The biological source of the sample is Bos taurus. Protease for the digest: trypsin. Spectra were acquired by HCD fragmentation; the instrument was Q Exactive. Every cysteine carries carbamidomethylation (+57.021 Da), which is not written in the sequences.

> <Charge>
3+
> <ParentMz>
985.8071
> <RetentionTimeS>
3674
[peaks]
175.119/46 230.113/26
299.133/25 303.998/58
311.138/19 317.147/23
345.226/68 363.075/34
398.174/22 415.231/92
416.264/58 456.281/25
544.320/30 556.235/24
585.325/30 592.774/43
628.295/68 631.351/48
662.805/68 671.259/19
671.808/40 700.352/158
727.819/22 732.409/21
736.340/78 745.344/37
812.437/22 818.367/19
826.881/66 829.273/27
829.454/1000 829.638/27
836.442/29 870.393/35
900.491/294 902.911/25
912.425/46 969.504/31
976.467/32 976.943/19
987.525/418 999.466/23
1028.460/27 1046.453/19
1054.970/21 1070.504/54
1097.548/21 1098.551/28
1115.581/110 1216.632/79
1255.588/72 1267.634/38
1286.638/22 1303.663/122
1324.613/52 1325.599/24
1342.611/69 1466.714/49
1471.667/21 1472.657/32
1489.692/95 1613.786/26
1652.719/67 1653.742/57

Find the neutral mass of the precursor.
2954.399 Da. Working: subtract the proton mass 1.00728 from the m/z, then multiply by 3.

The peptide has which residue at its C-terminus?
Arginine, R.

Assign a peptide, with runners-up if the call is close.
- KLDVEDPDSANASFYSTQSAPTSQAGLR, probability 0.99

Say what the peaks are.
y1+ 175.12
int. TQ 230.11
int. FY 311.14
int. STQ 317.15
y3+ 345.23
int. SFY 398.17
y8++ 415.23
y4+ 416.26
b4+ 456.28
y5+ 544.32
int. PDSANA 556.24
b5+ 585.33
b11++ 592.77
b12++ 628.30
y6+ 631.35
b13-H2O++ 662.81
b13++ 671.81
b6+ 700.35
y7+ 732.41
b14-H2O++ 736.34
b14++ 745.34
y8-NH3+ 812.44
b15-NH3++ 818.37
b15++ 826.88
y8+ 829.45
b16++ 870.39
y9+ 900.49
b8+ 912.43
y10-H2O+ 969.50
y10+ 987.53
b9+ 999.47
b19++ 1028.46
b20-H2O++ 1054.97
b10+ 1070.50
y11-NH3+ 1098.55
y11+ 1115.58
y12+ 1216.63
b12+ 1255.59
y13-NH3+ 1286.64
y13+ 1303.66
b13-H2O+ 1324.61
b13-NH3+ 1325.60
b13+ 1342.61
y14+ 1466.71
b14-H2O+ 1471.67
b14-NH3+ 1472.66
b14+ 1489.69
y15+ 1613.79

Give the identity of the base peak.
m/z 829.454 = y8+; the last 8 residues (PTSQAGLR), charge 1+.

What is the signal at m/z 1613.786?
At m/z 1613.786: y15+, corresponding to the last 15 residues (FYSTQSAPTSQAGLR), charge 1+.

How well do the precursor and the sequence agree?
Taking 985.8037 as the calculated m/z, the error equals +3.4 ppm.